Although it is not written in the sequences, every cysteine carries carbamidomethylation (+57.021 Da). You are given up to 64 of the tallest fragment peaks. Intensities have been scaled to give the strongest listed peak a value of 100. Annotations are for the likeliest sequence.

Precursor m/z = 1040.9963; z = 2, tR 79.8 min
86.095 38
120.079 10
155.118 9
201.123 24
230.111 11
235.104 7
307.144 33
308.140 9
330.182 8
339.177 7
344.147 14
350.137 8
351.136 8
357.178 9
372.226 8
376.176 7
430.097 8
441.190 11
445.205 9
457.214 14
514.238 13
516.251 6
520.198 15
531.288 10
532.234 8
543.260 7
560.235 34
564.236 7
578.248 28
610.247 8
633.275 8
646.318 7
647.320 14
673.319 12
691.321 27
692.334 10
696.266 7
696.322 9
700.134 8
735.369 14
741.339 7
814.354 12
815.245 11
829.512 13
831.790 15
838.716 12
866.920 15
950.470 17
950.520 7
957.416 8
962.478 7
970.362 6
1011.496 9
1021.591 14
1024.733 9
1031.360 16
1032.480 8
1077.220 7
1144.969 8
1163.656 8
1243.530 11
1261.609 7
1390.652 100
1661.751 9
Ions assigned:
y2+: 307.144
y6+: 735.369
y8+: 950.470
y12+: 1390.652
b2+: 235.104
b3+: 350.137
b5+: 578.248
b6+: 691.321
b15+: 1661.751
b4-H2O+: 445.205
b5-H2O+: 560.235
b6-H2O+: 673.319
p-NH3++: 1032.480
int(DLD): 344.147
imm L/I: 86.095
imm F: 120.079
Matches: {"SFDLDLPEDVSQSDLICK": 0.90}
Molecular formula: C89H141N21O34S
Error: +5.3 ppm
Share of listed intensity explained: 44%
Cleavages seen: 8 of 17
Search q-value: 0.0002
Source protein: Bifunctional protein FolD (L484_009083, W9R8B6)
Residues: 73-90
Neutral mass: 2079.978 Da
Residues whose order the peaks leave open: S1-F2, L4-D5, P7-V10, S11-Q12, S13-L15, C17-K18

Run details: The sample analysed here came from Morus alba. Experimental condition: material: suspension culture cells; extract: total protein, phenol extraction, tryptic digest; time: 72 h. Proteins were proteolysed with trypsin. Which instrument and fragmentation? 6550 iFunnel Q-TOF LC/MS and CID.